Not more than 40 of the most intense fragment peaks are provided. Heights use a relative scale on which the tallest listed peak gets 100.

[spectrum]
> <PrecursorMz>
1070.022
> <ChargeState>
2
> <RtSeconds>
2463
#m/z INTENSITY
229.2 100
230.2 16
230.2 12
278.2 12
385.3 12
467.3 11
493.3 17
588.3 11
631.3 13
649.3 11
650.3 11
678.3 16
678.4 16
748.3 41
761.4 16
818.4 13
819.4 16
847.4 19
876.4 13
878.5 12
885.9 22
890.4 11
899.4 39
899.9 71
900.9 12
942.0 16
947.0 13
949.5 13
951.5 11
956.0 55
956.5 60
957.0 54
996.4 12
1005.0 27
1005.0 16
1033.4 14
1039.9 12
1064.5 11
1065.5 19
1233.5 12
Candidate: AEAFDDVVGETVGKTDYIPL
Posterior probability: 90%
PTMs: none; Formula: C96H147N21O34; Calculated mass: 2138.0419 Da; Share of listed intensity explained: 37%; Source protein: Microtubule-associated protein 4 (MAP4, P27816); Protein positions: 31-50; Measured neutral mass: 2138.029 Da
Peak annotations:
- 229.2: y2
- 631.3: b6-18
- 649.3: b6
- 748.3: b7
- 819.4: a8
- 847.4: b8
- 876.4: a9
- 899.4: b17^2+
- 956.0: b18^2+
- 1033.4: b10
- 1233.5: b12

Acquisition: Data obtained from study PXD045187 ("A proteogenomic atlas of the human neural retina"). The sample was obtained from Homo sapiens. Recorded for this sample: material: neural retina; clinical group: healthy (no visual impairment). Digestion of the proteins employed chymotrypsin. The spectra were recorded on timsTOF Pro 2. Expect fragment mass errors of up to 0.5 m/z.